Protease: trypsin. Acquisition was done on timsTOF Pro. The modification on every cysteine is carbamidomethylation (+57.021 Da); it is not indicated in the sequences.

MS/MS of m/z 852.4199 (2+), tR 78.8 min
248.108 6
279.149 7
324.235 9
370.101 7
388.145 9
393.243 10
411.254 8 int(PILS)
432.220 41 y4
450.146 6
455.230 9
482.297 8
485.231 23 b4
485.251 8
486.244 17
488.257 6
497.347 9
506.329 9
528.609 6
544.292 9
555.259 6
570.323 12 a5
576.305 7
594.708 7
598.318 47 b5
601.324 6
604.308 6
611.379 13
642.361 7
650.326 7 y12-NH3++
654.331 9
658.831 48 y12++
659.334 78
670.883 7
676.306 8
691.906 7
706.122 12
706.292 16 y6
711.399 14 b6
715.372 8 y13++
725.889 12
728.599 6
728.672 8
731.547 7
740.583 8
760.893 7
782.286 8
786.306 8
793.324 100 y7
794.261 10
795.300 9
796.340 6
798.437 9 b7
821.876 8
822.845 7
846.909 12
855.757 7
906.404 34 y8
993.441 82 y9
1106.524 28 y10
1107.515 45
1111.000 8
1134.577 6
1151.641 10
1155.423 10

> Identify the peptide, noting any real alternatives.
(-17.03)-QYIPILSISCNPGMK
Match probability: 0.99
Alternatives: n/a

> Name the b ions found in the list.
b4, b5, b6 and b7.

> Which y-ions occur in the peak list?
y4, y6, y7, y8, y9, y10, y12 and y13.